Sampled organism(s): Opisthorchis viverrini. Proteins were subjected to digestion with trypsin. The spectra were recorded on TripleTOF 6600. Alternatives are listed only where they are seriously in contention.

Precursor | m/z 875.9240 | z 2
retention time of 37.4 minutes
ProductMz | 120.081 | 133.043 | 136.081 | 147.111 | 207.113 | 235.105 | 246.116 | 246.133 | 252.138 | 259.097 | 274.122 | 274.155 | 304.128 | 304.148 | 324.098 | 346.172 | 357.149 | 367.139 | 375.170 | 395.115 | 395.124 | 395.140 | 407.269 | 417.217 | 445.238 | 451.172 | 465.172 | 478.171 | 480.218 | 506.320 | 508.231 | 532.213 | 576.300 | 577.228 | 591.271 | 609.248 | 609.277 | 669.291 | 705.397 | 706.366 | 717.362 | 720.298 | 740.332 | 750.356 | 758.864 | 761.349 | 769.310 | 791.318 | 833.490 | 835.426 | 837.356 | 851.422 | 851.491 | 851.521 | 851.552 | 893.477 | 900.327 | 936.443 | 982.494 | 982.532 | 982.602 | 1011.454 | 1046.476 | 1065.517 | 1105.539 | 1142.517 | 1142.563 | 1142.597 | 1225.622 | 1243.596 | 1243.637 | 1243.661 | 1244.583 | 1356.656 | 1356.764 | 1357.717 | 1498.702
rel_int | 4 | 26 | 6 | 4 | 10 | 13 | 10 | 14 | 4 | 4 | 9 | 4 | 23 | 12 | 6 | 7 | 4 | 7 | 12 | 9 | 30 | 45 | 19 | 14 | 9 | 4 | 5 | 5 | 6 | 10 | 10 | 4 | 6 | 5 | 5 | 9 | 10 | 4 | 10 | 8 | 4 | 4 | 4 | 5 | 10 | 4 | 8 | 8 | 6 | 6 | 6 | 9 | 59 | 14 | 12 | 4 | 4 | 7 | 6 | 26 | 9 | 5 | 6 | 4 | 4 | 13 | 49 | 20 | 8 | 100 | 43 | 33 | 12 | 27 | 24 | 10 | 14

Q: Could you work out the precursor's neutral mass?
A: Mass (neutral) 1749.833 Da, computed as (m/z − 1.00728) × 2.

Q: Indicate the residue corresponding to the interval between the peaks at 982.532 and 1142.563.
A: The gap is 160.031, which matches cysteine (C) with carbamidomethylation, residue mass 160.031.

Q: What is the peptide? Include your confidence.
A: {"AYC[Carbamidomethyl]ITC[Carbamidomethyl]MPTFVFLK": "very strong"}

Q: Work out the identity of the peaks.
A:
147.111  y1
407.269  y3
506.320  y4
851.491  y7
982.532  y8
1142.563  y9
1243.637  y10
758.864  y12++
235.105  b2
395.140  b3
508.231  b4
609.277  b5
769.310  b6
900.327  b7
833.490  y7-H2O
1225.622  y10-H2O
1498.702  y12-H2O
750.356  y12-NH3++
591.271  b5-H2O
207.113  a2
367.139  a3
346.172  int. PTF
445.238  int. PTFV
120.081  F immonium
133.043  C(cam) immonium